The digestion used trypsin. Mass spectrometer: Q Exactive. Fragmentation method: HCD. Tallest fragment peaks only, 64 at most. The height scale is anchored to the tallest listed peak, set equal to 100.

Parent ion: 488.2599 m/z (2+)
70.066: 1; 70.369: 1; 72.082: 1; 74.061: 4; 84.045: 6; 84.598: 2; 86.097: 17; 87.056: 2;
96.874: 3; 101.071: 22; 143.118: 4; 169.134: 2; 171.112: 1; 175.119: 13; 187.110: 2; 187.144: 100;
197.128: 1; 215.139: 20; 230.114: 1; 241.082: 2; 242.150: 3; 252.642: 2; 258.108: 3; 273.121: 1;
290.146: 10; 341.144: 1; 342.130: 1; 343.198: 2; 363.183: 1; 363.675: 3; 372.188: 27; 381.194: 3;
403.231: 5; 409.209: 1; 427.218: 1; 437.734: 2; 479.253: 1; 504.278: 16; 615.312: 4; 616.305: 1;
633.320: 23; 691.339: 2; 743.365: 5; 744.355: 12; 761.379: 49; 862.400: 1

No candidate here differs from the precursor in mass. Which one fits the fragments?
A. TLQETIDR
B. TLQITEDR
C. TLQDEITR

The answer is A.

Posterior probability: 0.99
What each peak is: 175.119 (y1), 290.146 (y2), 403.231 (y3), 504.278 (y4), 252.642 (y4^2), 633.320 (y5), 761.379 (y6), 381.194 (y6^2), 437.734 (y7^2), 215.139 (b2), 343.198 (b3), 273.121 (y2-17), 615.312 (y5-18), 743.365 (y6-18), 744.355 (y6-17), 372.188 (y6-18^2), 197.128 (b2-18), 74.061 (a1), 187.144 (a2), 479.253 (precursor-18^2), 230.114 (int QE-28), 242.150 (int LQ), 258.108 (int QE), 84.045 (Imm-E-18), 86.097 (Imm-L/I), 101.071 (Imm-Q)